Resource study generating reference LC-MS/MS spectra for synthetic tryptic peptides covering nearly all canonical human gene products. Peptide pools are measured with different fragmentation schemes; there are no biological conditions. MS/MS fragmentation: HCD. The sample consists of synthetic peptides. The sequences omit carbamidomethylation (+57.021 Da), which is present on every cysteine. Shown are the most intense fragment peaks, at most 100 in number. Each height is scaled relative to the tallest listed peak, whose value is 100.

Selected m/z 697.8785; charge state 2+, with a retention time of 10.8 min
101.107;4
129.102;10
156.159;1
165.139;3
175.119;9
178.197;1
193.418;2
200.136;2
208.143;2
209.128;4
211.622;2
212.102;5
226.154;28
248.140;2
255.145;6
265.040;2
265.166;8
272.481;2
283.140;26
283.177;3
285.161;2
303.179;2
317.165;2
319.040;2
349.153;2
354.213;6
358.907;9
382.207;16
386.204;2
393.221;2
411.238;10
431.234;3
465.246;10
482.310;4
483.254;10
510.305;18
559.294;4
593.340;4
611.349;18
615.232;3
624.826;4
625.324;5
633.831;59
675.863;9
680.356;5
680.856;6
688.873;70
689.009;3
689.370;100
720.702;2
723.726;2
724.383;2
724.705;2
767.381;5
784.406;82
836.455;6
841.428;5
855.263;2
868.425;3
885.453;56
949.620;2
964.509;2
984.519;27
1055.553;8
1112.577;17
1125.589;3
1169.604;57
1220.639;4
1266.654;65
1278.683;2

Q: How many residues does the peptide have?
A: Residue count: 13.

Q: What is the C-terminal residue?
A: Arginine, written R.

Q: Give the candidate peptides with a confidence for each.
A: KPGGAVTPQQQQR (99%)

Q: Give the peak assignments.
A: 101.107 -> a1; 175.119 -> y1; 208.143 -> b2-18; 209.128 -> b2-17; 212.102 -> internal PGG; 226.154 -> b2; 265.166 -> b3-18; 283.140 -> internal PGGA; 283.177 -> b3; 303.179 -> y2; 382.207 -> internal PGGAV; 393.221 -> b5-18; 411.238 -> b5; 431.234 -> y3; 482.310 -> a6; 483.254 -> internal PGGAVT; 510.305 -> b6; 559.294 -> y4; 593.340 -> b7-18; 611.349 -> b7; 624.826 -> y12-18^2; 625.324 -> y12-17^2; 633.831 -> y12^2; 688.873 -> prec-18^2; 689.370 -> prec-17^2; 767.381 -> y6-17; 784.406 -> y6; 836.455 -> b9; 868.425 -> y7-17; 885.453 -> y7; 964.509 -> b10; 984.519 -> y8; 1055.553 -> y9; 1112.577 -> y10; 1169.604 -> y11; 1220.639 -> b12; 1266.654 -> y12

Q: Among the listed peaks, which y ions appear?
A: y1, y2, y3, y4, y6, y7, y8, y9, y10, y11 and y12.

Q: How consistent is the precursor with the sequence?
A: The m/z should be 697.8786 in theory, so the error is -0.1 ppm.

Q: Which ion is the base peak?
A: The ion prec-17^2 gives the peak at m/z 689.370; it corresponds to the whole peptide after loss of ammonia.